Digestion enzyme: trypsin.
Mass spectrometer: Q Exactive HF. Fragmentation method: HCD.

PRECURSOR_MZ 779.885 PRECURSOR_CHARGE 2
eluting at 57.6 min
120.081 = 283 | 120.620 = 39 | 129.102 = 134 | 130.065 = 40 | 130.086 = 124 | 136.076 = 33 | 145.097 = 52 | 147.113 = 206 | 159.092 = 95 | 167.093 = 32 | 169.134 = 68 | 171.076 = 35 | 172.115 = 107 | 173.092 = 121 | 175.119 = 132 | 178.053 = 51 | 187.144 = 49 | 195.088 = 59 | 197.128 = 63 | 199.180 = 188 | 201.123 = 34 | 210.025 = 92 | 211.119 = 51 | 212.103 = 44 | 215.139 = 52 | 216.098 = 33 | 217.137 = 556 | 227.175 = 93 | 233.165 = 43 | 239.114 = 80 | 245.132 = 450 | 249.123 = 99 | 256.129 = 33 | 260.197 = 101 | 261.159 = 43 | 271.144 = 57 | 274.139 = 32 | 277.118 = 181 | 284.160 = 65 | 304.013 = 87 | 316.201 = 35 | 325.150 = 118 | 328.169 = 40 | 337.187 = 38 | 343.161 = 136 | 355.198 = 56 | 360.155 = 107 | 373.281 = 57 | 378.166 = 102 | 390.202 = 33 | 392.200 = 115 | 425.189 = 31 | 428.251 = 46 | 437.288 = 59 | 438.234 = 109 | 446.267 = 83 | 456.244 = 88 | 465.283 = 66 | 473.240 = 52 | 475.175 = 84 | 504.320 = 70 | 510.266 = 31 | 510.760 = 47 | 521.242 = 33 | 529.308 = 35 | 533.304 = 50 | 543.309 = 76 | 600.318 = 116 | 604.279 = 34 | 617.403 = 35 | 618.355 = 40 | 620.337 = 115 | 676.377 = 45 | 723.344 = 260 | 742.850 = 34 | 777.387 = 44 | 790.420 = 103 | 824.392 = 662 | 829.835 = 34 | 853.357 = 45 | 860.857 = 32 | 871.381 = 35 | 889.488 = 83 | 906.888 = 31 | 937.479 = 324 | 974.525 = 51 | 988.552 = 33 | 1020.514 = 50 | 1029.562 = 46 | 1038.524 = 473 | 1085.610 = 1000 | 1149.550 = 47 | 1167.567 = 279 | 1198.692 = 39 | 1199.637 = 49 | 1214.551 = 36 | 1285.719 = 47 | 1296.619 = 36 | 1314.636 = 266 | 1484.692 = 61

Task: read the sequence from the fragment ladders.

The neutral mass is 1557.755 Da for the 2+ precursor at m/z 779.885.

y ions: C-terminus first, starting mass water plus a proton (19.018):
y1 175.119: +156.101 = R
y 446.267: +271.148 = a gap, perhaps D + R
y 533.304: +87.037 = S
y 620.337: +87.033 = S
y 723.344: +103.007 = C
y 824.392: +101.048 = T
y 937.479: +113.087 = L/I
y 1038.524: +101.045 = T
y 1167.567: +129.043 = E
y 1314.636: +147.069 = F
Remaining mass between the last y ion and MH+: 244.13 = a gap, perhaps F + P, or L/I + M

From the N-terminus, the b series, with one proton (1.007) as its origin:
b2 245.132: +244.125 = a gap, perhaps F + P, or L/I + M
b3 392.200: +147.068 = F
b4 521.242: +129.042 = E

Partial sequence: <gap 244.125>FETLTCSS<gap 271.148>R. L stands for leucine or isoleucine, which have the same mass.

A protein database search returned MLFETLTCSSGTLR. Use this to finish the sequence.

The gap of 244.125 is ML, calculated 244.125.
The gap of 271.148 is GTL, calculated 271.153.
Peptide mass: 1557.753 Da (calculated).

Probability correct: 0.99
Fragment matches: 120.081 Imm-F; 175.119 y1; 187.144 internal TL-28; 197.128 internal TL-18; 215.139 internal TL; 217.137 a2; 233.165 internal LF-28; 245.132 b2; 249.123 internal FE-28; 261.159 internal LF; 277.118 internal FE; 360.155 internal FET-18; 378.166 internal FET; 390.202 internal LFE; 392.200 b3; 446.267 y4; 510.760 y10-18^2; 521.242 b4; 533.304 y5; 604.279 b5-18; 620.337 y6; 723.344 y7; 824.392 y8; 937.479 y9; 1020.514 y10-18; 1038.524 y10; 1149.550 y11-18; 1167.567 y11; 1296.619 y12-18; 1314.636 y12